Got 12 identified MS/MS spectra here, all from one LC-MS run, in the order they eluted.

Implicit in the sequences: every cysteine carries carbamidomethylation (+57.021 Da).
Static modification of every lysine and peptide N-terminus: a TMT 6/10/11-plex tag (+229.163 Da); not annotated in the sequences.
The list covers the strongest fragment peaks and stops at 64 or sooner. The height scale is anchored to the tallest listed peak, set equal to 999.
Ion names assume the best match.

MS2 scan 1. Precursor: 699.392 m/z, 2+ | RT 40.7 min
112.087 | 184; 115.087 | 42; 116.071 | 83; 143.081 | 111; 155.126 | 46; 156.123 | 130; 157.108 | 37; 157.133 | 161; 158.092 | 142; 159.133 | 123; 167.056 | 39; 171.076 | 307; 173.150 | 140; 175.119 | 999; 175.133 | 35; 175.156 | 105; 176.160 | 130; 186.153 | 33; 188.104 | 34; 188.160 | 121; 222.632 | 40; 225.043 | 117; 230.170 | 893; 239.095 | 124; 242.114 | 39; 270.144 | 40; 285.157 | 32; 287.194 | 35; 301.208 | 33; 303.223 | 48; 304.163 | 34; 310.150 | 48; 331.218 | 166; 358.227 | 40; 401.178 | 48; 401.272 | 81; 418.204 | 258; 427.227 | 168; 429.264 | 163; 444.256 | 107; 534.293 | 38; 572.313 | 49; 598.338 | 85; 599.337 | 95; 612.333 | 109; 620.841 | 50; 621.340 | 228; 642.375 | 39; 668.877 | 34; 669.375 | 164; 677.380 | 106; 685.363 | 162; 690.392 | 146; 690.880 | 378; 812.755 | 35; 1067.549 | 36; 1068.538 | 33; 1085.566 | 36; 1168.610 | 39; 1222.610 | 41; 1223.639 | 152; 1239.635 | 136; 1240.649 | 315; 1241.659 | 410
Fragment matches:
175.12  y1 +R
304.16  y2 +E
418.20  y3 +N
1067.55  y6 +YKE
534.29  y6++
331.22  b1 +T
612.33  b6++
157.11  y1-H2O
158.09  y1-NH3
401.18  y3-NH3
303.22  a1
690.39  precursor-H2O++
690.88  precursor-NH3++
112.09  immonium R-NH3
230.17  cleaved tag
Putative peptide: TYKENER (85%)
PTMs: only the fixed ones
From protein: Sushi domain-containing protein (CFH, A0ABI7ZF47)

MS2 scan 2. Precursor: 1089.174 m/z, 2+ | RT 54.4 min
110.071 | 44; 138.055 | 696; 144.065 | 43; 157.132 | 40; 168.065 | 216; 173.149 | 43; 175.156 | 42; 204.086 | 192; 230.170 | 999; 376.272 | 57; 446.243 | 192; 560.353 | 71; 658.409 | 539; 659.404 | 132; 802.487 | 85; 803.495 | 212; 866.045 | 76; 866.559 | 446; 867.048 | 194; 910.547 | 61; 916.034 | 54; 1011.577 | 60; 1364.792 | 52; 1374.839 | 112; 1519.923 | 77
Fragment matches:
376.27  y1 +K
658.41  y4 +PGQ
1374.84  y8
866.56  y9++ +K
446.24  b2 +TD
803.50  b3 +K
1519.92  b7
230.17  cleaved tag
Putative peptide: TDKPVYKPGQK (90%)
PTMs: only the fixed ones
From protein: Pregnancy zone protein-like (PZP, A0ABI7YCX2)

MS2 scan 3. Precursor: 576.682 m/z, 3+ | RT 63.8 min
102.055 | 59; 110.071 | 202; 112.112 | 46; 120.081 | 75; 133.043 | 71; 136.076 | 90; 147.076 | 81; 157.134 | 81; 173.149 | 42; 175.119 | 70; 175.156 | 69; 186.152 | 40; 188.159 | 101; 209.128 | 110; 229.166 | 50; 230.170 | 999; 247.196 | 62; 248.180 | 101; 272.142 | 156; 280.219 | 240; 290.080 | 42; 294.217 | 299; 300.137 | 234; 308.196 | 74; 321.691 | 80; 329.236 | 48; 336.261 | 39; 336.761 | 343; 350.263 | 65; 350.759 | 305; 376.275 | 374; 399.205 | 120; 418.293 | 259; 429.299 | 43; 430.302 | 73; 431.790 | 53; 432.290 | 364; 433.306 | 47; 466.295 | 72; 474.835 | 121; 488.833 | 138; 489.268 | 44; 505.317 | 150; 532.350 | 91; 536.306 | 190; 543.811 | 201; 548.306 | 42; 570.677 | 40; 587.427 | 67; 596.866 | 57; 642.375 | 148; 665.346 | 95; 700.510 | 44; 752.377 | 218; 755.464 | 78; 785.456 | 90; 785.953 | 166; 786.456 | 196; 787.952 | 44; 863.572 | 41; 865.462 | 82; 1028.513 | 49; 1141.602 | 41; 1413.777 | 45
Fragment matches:
376.28  y1 +K
536.31  y2 +C
665.35  y3 +E
752.38  y4 +S
865.46  y5 +L
1141.60  y7 +IY
587.43  b1 +K
294.22  b1++
700.51  b2 +I
350.76  b2++
863.57  b3 +Y
432.29  b3++
488.83  b4++ +L
532.35  b5++ +S
596.87  b6++ +E
570.68  precursor-H2O+++
102.06  immonium E
133.04  immonium C(cam)
136.08  immonium Y
230.17  cleaved tag
Putative peptide: KIYLSECK (99%)
PTMs: only the fixed ones
From protein: Plasminogen (PLG, A0ABI7ZLQ3)

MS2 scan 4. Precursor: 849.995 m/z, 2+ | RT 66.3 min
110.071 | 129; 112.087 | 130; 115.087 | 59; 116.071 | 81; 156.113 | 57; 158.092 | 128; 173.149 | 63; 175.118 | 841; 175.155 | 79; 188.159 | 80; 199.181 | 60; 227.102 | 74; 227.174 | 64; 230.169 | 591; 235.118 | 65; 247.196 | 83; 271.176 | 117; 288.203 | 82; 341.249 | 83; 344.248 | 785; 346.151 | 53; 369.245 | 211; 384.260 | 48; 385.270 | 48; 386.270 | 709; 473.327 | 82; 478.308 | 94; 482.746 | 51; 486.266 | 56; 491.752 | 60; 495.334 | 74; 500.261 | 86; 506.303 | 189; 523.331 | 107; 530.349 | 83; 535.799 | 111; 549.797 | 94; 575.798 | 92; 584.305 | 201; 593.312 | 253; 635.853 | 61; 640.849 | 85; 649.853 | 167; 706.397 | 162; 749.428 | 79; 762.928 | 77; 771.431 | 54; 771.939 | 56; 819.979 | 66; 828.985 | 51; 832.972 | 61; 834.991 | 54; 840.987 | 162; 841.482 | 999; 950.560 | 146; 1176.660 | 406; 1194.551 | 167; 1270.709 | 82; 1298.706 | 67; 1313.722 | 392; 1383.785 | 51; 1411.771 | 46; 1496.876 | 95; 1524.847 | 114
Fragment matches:
175.12  y1 +R
288.20  y2 +L
950.56  y8
1176.66  y10 +PE
1313.72  y11 +H
386.27  b1 +R
523.33  b2 +H
749.43  b4 +PE
500.26  b6++ +YS
549.80  b7++ +V
593.31  b8++ +S
1298.71  b9 +L
649.85  b9++
1411.77  b10 +L
706.40  b10++
1524.85  b11 +L
762.93  b11++
158.09  y1-NH3
271.18  y2-NH3
384.26  y3-NH3
506.30  b2-NH3
491.75  b6-NH3++
584.31  b8-H2O++
640.85  b9-H2O++
495.33  a2
1270.71  a9
1383.79  a10
1496.88  a11
840.99  precursor-H2O++
841.48  precursor-NH3++
199.18  int. LL-CO
227.10  int. PE
227.17  int. LL
235.12  int. HP
110.07  immonium H
112.09  immonium R-NH3
230.17  cleaved tag
Putative peptide: RHPEYSVSLLLR (99%)
PTMs: only the fixed ones
From protein: Albumin (ALB, P49064)

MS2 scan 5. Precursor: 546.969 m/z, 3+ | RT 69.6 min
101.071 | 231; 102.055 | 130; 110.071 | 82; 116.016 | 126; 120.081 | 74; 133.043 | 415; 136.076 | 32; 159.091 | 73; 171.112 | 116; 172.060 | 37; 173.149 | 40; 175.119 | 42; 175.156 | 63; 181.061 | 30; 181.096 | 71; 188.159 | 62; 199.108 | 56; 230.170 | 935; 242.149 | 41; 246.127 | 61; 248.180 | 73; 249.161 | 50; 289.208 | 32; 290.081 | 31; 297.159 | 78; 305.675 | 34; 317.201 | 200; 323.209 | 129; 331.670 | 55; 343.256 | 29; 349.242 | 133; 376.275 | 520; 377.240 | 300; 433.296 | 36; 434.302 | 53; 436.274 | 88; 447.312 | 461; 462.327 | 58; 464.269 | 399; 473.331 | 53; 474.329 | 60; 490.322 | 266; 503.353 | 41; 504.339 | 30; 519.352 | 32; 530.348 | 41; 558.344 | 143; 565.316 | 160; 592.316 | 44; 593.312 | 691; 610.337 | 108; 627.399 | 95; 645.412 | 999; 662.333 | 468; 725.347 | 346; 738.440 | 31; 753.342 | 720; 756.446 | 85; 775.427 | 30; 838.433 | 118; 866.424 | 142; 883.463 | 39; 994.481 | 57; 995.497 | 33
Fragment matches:
376.28  y1 +K
447.31  y2 +A
645.41  y4 +PT
323.21  y4++
317.20  b1 +S
464.27  b2 +F
593.31  b3 +E
753.34  b4 +C
866.42  b5 +L
994.48  b6 +Q
530.35  y3-H2O
627.40  y4-H2O
756.45  y5-NH3
289.21  a1
436.27  a2
565.32  a3
725.35  a4
838.43  a5
171.11  int. PT-CO
181.10  int. PT-H2O
199.11  int. PT
242.15  int. LQ
290.08  int. EC
101.07  immonium Q
102.06  immonium E
120.08  immonium F
133.04  immonium C(cam)
230.17  cleaved tag
Putative peptide: SFECLQPTAK (99%)
PTMs: only the fixed ones
From protein: Acrosin (CFI, A0ABI7ZBP8)

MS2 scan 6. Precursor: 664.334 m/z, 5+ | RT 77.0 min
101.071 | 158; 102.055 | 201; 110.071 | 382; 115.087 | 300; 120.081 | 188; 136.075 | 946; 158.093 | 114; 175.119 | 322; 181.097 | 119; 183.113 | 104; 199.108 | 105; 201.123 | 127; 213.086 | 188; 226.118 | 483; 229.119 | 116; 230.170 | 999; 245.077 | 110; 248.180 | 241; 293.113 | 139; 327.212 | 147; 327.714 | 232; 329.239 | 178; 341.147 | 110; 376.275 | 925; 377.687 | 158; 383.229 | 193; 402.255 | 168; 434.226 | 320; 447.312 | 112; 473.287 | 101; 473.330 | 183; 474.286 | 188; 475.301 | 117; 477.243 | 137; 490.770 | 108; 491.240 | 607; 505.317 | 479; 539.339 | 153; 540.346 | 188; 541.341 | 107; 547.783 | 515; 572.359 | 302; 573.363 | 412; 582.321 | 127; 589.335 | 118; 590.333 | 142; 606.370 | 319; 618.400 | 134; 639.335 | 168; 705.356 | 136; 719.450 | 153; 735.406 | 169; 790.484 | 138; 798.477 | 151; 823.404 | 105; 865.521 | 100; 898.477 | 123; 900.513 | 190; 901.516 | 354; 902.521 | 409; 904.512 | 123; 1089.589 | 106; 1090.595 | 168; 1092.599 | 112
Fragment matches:
376.28  y1 +K
505.32  y2 +E
606.37  y3 +T
735.41  y4 +E
898.48  y5 +Y
582.32  b3 +HSQ
639.34  b4 +G
434.23  b6++ +PM
491.24  b7++ +N
547.78  b8++ +L
705.36  b11++ +LSD
589.34  y3-NH3
341.15  int. PDQ
101.07  immonium Q
102.06  immonium E
110.07  immonium H
136.08  immonium Y
230.17  cleaved tag
Putative peptide: HSQGPMNLLSDPDQGVEVTGQYETEK (90%)
PTMs: only the fixed ones
From protein: Inter-alpha-trypsin inhibitor heavy chain 4 (ITIH4, A0ABI7XZM6)

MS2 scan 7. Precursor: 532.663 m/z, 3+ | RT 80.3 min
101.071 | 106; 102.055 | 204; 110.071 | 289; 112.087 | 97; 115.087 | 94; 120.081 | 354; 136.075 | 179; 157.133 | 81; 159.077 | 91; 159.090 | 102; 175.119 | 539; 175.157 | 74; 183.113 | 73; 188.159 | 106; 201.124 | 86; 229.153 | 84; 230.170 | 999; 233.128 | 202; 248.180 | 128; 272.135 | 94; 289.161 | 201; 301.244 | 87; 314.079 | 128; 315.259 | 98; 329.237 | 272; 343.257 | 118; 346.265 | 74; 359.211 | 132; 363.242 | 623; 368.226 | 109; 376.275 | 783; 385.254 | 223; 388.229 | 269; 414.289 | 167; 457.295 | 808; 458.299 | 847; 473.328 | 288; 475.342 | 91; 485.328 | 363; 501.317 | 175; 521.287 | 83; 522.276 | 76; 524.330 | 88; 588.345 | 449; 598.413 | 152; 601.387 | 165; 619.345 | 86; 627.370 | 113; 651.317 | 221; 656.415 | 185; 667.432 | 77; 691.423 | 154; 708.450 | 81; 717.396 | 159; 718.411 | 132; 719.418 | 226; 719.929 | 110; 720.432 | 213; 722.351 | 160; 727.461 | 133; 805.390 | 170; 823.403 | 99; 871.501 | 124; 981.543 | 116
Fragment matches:
175.12  y1 +R
385.25  y3 +PL
363.24  y6++ +ALR
627.37  y12++
343.26  b1 +L
414.29  b2 +A
485.33  b3 +A
598.41  b4 +L
871.50  b7 +SAD
368.23  y3-NH3
524.33  y4-NH3
708.45  y6-NH3
981.54  y9-NH3
667.43  b5-H2O
315.26  a1
112.09  immonium R-NH3
230.17  cleaved tag
Putative peptide: LAALSADALRPLR (99%)
PTMs: only the fixed ones
From protein: Insulin like growth factor binding protein acid labile subunit (IGFALS, A0ABI7WBJ0)

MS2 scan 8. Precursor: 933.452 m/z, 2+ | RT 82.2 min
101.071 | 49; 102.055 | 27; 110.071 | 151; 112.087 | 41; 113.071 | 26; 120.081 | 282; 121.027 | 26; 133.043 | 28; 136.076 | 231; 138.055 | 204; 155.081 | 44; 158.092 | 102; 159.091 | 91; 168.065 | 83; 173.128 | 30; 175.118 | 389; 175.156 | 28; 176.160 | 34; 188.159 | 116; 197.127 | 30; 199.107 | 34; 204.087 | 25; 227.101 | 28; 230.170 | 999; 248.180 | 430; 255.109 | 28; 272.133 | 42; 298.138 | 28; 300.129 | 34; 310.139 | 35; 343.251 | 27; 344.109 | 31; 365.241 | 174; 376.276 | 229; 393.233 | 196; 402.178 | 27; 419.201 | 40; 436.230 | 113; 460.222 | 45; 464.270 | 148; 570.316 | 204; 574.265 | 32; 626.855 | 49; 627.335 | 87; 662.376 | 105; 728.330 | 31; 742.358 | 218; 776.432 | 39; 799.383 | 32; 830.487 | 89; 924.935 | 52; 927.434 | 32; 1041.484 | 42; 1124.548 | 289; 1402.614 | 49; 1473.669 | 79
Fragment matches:
175.12  y1 +R
436.23  y3 +FN
1124.55  y9
1473.67  y12 +AYD
393.23  b1 +Y
464.27  b2 +A
627.34  b3 +Y
742.36  b4 +D
799.38  b5 +G
927.43  b6 +Q
1041.48  b7 +N
158.09  y1-NH3
272.13  y2-NH3
419.20  y3-NH3
728.33  y12-H2O++
365.24  a1
924.94  precursor-NH3++
300.13  int. GQN
101.07  immonium Q
102.06  immonium E
112.09  immonium R-NH3
120.08  immonium F
136.08  immonium Y
230.17  cleaved tag
Putative peptide: YAYDGQNFIEFNR (99%)
PTMs: only the fixed ones
From protein: Ig-like domain-containing protein (AZGP1, A0ABI7WDX1)

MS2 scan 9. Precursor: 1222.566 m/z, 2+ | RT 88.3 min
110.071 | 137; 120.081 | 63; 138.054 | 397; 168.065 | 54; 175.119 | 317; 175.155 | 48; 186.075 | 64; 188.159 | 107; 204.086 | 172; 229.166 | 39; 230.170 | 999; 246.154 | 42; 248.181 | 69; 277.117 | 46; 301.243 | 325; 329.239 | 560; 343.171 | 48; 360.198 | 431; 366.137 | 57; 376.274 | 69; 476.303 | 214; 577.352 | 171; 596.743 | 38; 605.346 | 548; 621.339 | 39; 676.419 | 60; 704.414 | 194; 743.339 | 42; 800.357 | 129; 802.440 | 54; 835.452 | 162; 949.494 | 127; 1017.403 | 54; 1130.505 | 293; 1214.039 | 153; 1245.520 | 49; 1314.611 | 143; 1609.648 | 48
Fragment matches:
175.12  y1 +R
246.15  y2 +A
360.20  y3 +N
743.34  y8
800.36  y9 +G
1017.40  y11 +GC
1130.51  y12 +L
1245.52  y13 +D
1609.65  y16 +NSY
329.24  b1 +V
476.30  b2 +F
605.35  b3 +E
704.41  b4 +V
835.45  b5 +M
949.49  b6 +N
1314.61  b9 +SYD
343.17  y3-NH3
301.24  a1
577.35  a3
676.42  a4
1214.04  precursor-NH3++
277.12  int. FE
120.08  immonium F
230.17  cleaved tag
Putative peptide: VFEVMNSYDLGCGPGGGDNAR (99%)
PTMs: only the fixed ones
From protein: C4a anaphylatoxin (A0ABI7YU38)

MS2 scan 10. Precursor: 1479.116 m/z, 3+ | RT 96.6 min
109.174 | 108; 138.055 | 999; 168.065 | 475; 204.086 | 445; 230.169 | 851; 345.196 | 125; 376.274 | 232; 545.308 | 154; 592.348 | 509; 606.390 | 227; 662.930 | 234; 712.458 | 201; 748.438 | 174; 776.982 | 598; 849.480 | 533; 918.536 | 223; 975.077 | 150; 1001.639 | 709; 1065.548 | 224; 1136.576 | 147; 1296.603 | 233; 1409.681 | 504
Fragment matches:
376.27  y1 +K
592.35  y3 +SE
748.44  y5 +GV
849.48  y6 +T
1065.55  y8 +SE
1136.58  y9 +A
1296.60  y10 +C
1409.68  y11 +L
345.20  b1 +D
545.31  b3 +TV
1001.64  b5 +VK
606.39  b7++ +PL
662.93  b8++ +L
712.46  b9++ +V
776.98  b10++ +E
918.54  b13++ +PEG
975.08  b14++ +I
230.17  cleaved tag
Putative peptide: DTVVKPLLVEPEGIEQEETFNTVLCASETGVSEK (90%)
PTMs: only the fixed ones
From protein: Pregnancy zone protein-like (PZP, A0ABI7YCX2)

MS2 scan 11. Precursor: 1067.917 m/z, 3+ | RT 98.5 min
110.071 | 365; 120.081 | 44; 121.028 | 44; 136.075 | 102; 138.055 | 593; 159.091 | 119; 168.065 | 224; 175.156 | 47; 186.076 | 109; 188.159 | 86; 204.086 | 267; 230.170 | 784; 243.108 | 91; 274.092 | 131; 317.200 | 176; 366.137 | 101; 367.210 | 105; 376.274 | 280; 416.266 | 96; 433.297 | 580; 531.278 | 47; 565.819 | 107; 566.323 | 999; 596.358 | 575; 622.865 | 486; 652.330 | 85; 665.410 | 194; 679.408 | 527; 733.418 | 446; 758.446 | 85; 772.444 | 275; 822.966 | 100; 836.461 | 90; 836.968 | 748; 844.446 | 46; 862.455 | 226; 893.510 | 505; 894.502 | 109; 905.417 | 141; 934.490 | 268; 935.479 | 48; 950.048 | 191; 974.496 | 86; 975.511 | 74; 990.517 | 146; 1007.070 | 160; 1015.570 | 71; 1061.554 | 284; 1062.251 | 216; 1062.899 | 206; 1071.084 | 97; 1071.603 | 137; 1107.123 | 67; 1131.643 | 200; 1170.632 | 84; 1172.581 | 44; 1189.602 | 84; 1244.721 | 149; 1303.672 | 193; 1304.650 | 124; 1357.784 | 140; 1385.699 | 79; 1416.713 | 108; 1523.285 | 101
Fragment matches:
376.27  y1 +K
433.30  y2 +G
596.36  y3 +Y
733.42  y4 +H
367.21  y4++
862.46  y5 +E
990.52  y6 +Q
1061.55  y7 +A
531.28  y7++
1189.60  y8 +Q
1303.67  y9 +N
652.33  y9++
317.20  b1 +S
416.27  b2 +V
1131.64  b7
566.32  b7++
1244.72  b8 +L
622.87  b8++
1357.78  b9 +I
679.41  b9++
772.44  b10++ +W
836.97  b11++ +E
893.51  b12++ +L
950.05  b13++ +L
1007.07  b14++ +N
1071.08  b15++ +Q
1170.63  b17++ +AQ
844.45  y5-H2O
1172.58  y8-NH3
1062.25  precursor-NH3+++
243.11  int. NQ
110.07  immonium H
136.08  immonium Y
159.09  immonium W
230.17  cleaved tag
Putative peptide: SVGGKEDLIWELLNQAQEHYGK (99%)
PTMs: only the fixed ones
From protein: Serotransferrin (TF, A0ABI7XZV6)

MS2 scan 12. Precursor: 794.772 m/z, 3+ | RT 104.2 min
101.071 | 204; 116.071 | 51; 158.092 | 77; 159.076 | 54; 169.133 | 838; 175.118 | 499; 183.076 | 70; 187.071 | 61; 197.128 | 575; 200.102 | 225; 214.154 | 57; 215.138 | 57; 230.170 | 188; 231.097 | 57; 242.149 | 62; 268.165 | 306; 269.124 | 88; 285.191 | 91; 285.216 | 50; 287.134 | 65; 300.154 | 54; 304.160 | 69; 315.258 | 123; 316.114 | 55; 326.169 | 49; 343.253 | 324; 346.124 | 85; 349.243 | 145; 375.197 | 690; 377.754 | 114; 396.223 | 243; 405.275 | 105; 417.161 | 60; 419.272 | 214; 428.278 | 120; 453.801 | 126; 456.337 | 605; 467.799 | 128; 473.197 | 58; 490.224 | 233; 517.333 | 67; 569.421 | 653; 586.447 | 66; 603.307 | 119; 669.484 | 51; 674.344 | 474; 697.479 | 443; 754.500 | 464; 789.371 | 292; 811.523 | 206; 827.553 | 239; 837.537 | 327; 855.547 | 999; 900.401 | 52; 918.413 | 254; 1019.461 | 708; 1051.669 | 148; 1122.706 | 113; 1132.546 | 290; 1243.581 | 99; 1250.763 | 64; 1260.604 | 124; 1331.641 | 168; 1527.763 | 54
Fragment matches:
175.12  y1 +R
304.16  y2 +E
375.20  y3 +A
490.22  y4 +D
603.31  y5 +I
674.34  y6 +A
789.37  y7 +D
918.41  y8 +E
1019.46  y9 +T
1132.55  y10 +L
1260.60  y11 +Q
1331.64  y12 +A
1527.76  y14 +PV
343.25  b1 +I
456.34  b2 +L
569.42  b3 +L
697.48  b4 +Q
754.50  b5 +G
855.55  b6 +T
1051.67  b8 +PV
1122.71  b9 +A
1250.76  b10 +Q
158.09  y1-NH3
287.13  y2-NH3
473.20  y4-NH3
900.40  y8-H2O
1243.58  y11-NH3
837.54  b6-H2O
315.26  a1
669.48  a4
827.55  a6
159.08  int. GT
169.13  int. PV-CO
187.07  int. DA
197.13  int. PV
200.10  int. AQ
214.15  int. LQ-CO
215.14  int. LT
231.10  int. TE
242.15  int. LQ
268.17  int. PVA
300.15  int. DAI
316.11  int. EDA
346.12  int. TED
396.22  int. PVAQ
417.16  int. TEDA
101.07  immonium Q
230.17  cleaved tag
Putative peptide: ILLQGTPVAQLTEDAIDAER (99%)
PTMs: only the fixed ones
From protein: Complement C3 (C3, A0ABI8ASK7)

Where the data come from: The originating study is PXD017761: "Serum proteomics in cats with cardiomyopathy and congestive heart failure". Species sampled: Felis catus. The study looks for serum protein biomarkers of feline primary cardiomyopathy with congestive heart failure. Serum from cats with cardiomyopathy and congestive heart failure, cats with asymptomatic cardiomyopathy and healthy cats was compared by TMT-based quantitative proteomics. Each run is a TMT sixplex pool of five samples plus a pooled internal standard. Experimental condition: material: serum. enzyme=trypsin. Instrument for these spectra: Q Exactive.